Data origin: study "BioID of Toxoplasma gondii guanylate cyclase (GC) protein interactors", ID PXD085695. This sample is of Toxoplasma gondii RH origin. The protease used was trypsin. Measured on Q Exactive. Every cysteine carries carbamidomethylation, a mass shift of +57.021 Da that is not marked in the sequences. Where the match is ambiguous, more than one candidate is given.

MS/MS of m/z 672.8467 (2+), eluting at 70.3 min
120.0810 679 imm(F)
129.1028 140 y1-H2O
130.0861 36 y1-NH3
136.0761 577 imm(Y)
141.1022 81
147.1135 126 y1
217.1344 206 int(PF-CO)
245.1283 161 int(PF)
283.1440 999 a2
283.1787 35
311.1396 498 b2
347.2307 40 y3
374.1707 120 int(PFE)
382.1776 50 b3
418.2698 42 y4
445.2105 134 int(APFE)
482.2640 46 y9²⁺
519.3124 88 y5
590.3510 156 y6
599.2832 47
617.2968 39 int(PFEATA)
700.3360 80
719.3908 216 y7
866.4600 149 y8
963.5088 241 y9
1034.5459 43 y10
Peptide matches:
  FYAPFEATATVK - high
Formula: C65H93N13O18; Monoisotopic mass: 1343.6762 Da; Precursor error: +2.0 ppm; Explained intensity: 95%; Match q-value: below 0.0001; Protein match: pyruvate carboxylase (BN1205_032410, V4YQK1); Species: Toxoplasma gondii; Neutral mass: 1343.679 Da; Residues whose order the peaks leave open: F1-Y2, T10-V11